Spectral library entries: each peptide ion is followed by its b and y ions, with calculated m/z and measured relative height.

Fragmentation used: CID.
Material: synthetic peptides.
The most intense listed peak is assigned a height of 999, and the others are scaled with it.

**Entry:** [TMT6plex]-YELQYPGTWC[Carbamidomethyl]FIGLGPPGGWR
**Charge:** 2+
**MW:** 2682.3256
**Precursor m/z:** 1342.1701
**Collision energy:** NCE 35
Peak m/z, abundance, Annotation
1957.972, 80, b14
1920.921, 200, y17
1844.888, 50, b13
1787.866, 100, b12
1757.858, 999, y16
1674.782, 60, b11
1660.805, 80, y15
1603.784, 40, y14
1527.714, 40, b10
1502.736, 110, y13
1367.683, 40, b9
1316.657, 100, y12
1181.604, 70, b8
1156.626, 80, y11
1081.536, 20, y19^2+
1080.556, 40, b7
1024.994, 20, y18^2+
1023.535, 20, b6
1009.558, 80, y10
960.964, 10, y17^2+
926.482, 549, b5
896.474, 230, y9
879.433, 50, y16^2+
839.452, 50, y8
763.419, 629, b4
726.368, 170, y7
669.347, 80, y6
635.360, 190, b3
572.294, 20, y5
522.276, 230, b2
505.283, 10, y10^2+
393.234, 30, b1

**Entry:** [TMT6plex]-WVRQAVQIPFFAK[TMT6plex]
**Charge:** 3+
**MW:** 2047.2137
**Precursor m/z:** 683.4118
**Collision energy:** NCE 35
Peak m/z, abundance, Annotation
1210.726, 180, b8
1097.642, 130, b7
1079.645, 10, y7
969.583, 50, b6
951.586, 50, y6
870.515, 10, b5
838.502, 999, y5
836.980, 100, b12^2+
816.993, 60, y12^2+
801.461, 100, b11^2+
767.459, 20, y11^2+
741.450, 160, y4
727.927, 150, b10^2+
654.393, 120, b9^2+
605.867, 789, b8^2+
594.381, 380, y3
549.325, 899, b7^2+
540.326, 30, y7^2+
515.318, 20, b2
485.295, 90, b6^2+
476.297, 30, y6^2+
447.313, 200, y2
435.761, 30, b5^2+
419.755, 70, y5^2+
416.250, 20, b1
400.242, 10, b4^2+
376.276, 110, y1
336.213, 20, b3^2+

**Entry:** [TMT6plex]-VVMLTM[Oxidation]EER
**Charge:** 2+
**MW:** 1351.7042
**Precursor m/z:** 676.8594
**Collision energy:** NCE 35
Peak m/z, abundance, Annotation
1049.557, 999, b7
1024.480, 999, y8
559.348, 999, b3
428.307, 500, b2
329.239, 500, b1
304.162, 999, y2

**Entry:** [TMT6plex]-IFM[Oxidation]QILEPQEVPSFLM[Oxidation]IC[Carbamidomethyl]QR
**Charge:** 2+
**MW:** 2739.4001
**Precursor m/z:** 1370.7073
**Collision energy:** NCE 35
Peak m/z, abundance, Annotation
1975.998, 33, y16
1905.003, 16, b14
1862.914, 131, y15
1749.830, 131, y14
1620.787, 835, y13
1573.850, 262, b11
1474.781, 115, b10
1395.676, 33, y11
1345.739, 33, b9
1266.633, 131, y10
1217.680, 16, b8
1167.565, 491, y9
1126.050, 16, y18^2+
1120.627, 999, b7
1070.512, 33, y8
1052.532, 16, y17^2+
991.585, 246, b6
988.503, 16, y16^2+
983.480, 16, y7
878.501, 229, b5
836.412, 49, y6
765.417, 115, b4
723.328, 16, y5
637.358, 49, b3
576.292, 16, y4
490.323, 65, b2
463.208, 33, y3

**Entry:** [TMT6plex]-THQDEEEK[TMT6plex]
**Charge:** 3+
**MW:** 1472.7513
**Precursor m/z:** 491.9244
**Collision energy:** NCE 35
Peak m/z, abundance, Annotation
878.430, 160, y5
840.405, 80, b5
763.404, 230, y4
711.362, 70, b4
634.361, 460, y3
596.335, 90, b3
572.278, 10, y7^2+
549.749, 350, b7^2+
505.318, 569, y2
503.748, 30, y6^2+
485.227, 270, b6^2+
468.277, 569, b2
420.706, 629, b5^2+
382.205, 10, y4^2+
376.276, 500, y1
356.185, 999, b4^2+
331.218, 40, b1
317.684, 210, y3^2+
298.671, 280, b3^2+
234.642, 40, b2^2+

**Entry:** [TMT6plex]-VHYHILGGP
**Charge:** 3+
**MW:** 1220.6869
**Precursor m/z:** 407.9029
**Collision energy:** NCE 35
Peak m/z, abundance, Annotation
553.819, 999, b8^2+
525.308, 230, b7^2+
496.798, 210, b6^2+
440.256, 70, b5^2+
383.714, 60, b4^2+
343.198, 20, y4
233.652, 10, b2^2+
230.114, 40, y3
173.092, 50, y2
116.071, 20, y1

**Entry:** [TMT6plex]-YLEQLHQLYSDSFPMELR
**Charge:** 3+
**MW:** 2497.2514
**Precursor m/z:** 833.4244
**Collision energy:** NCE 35
Peak m/z, abundance, Annotation
1485.704, 71, y12
1357.646, 190, y11
1244.562, 404, y10
1162.577, 71, b17^2+
1106.035, 119, b16^2+
1081.498, 333, y9
1053.520, 24, y17^2+
1013.562, 214, b6
996.978, 24, y16^2+
994.466, 166, y8
975.994, 24, b14^2+
932.457, 48, y15^2+
927.467, 71, b13^2+
879.439, 357, y7
876.503, 404, b5
853.933, 48, b12^2+
811.885, 262, y13^2+
810.417, 285, b11^2+
792.407, 262, y6
763.419, 333, b4
752.904, 119, b10^2+
743.356, 48, y12^2+
709.388, 333, b9^2+
645.339, 357, y5
635.360, 119, b3
627.856, 690, b8^2+
571.314, 999, b7^2+
548.286, 24, y4
507.285, 262, b6^2+
506.318, 71, b2
288.203, 48, y2

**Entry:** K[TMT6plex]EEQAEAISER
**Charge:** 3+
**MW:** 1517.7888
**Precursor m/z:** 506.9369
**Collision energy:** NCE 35
Peak m/z, abundance, Annotation
903.453, 20, y8
815.446, 50, b5
775.394, 300, y7
744.409, 110, b4
704.357, 430, y6
672.846, 60, b10^2+
616.350, 170, b3
608.325, 340, b9^2+
575.315, 549, y5
564.809, 999, b8^2+
516.751, 50, y9^2+
487.308, 420, b2
472.748, 779, b6^2+
452.230, 110, y8^2+
408.227, 480, b5^2+
391.194, 689, y3
388.201, 160, y7^2+
372.708, 390, b4^2+
352.682, 50, y6^2+
308.679, 110, b3^2+
304.162, 190, y2
252.642, 20, y4^2+
244.158, 40, b2^2+
175.119, 100, y1

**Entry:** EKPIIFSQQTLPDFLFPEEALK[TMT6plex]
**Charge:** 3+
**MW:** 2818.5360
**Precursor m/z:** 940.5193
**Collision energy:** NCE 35
Peak m/z, abundance, Annotation
1905.016, 80, b16
1757.947, 90, b15
1534.835, 180, y11
1497.795, 20, b13
1382.768, 40, b12
1322.756, 80, y9
1285.715, 629, b11
1222.641, 240, b21^2+
1176.638, 50, y18^2+
1175.687, 130, y8
1172.631, 130, b10
1166.099, 170, b20^2+
1130.580, 70, b19^2+
1120.096, 30, y17^2+
1071.583, 40, b9
1066.059, 60, b18^2+
1062.603, 380, y7
1046.562, 60, y16^2+
1001.538, 80, b17^2+
953.011, 230, b16^2+
915.535, 999, y6
879.477, 699, b15^2+
874.987, 160, y13^2+
824.463, 160, y12^2+
822.935, 380, b14^2+
818.482, 120, y5
815.466, 30, b7
767.921, 450, y11^2+
749.401, 60, b13^2+
728.434, 50, b6
719.395, 50, y10^2+
691.888, 10, b12^2+
689.440, 70, y4
643.361, 350, b11^2+
588.347, 70, y8^2+
586.819, 170, b10^2+
581.366, 20, b5
560.397, 70, y3
536.295, 20, b9^2+
531.805, 80, y7^2+
489.360, 210, y2
472.266, 30, b8^2+
468.282, 10, b4
458.271, 120, y6^2+
376.276, 360, y1
345.223, 20, y4^2+

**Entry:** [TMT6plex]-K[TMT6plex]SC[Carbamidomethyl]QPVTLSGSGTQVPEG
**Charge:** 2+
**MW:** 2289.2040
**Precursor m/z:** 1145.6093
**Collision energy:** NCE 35
Peak m/z, abundance, Annotation
1989.084, 20, b15
1603.888, 10, b11
1459.834, 20, b9
1372.802, 70, b8
1328.669, 10, y14
1259.718, 40, b7
1158.671, 50, b6
1108.093, 80, b17^2+
1043.572, 30, b16^2+
995.046, 999, b15^2+
962.549, 60, b4
945.511, 460, b14^2+
918.416, 20, y10
881.482, 70, b13^2+
831.384, 30, y9
802.448, 40, b11^2+
730.421, 30, b9^2+
687.331, 20, y7
587.428, 20, b1

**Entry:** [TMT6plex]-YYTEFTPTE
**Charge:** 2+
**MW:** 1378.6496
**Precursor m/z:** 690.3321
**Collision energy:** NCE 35
Peak m/z, abundance, Annotation
1232.604, 20, b8
1034.503, 999, b6
933.456, 150, b5
824.367, 10, y7
786.387, 40, b4
657.345, 80, b3
594.277, 30, y5
556.297, 10, b2
447.209, 130, y4
346.161, 500, y3
249.108, 30, y2

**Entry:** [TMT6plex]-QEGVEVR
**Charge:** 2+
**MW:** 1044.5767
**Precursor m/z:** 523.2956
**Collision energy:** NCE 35
Peak m/z, abundance, Annotation
871.472, 120, b6
772.404, 999, b5
688.362, 60, y6
643.361, 130, b4
559.320, 130, y5
544.293, 40, b3
502.298, 40, y4
487.271, 150, b2
403.230, 10, y3
358.229, 60, b1
274.187, 719, y2
175.119, 110, y1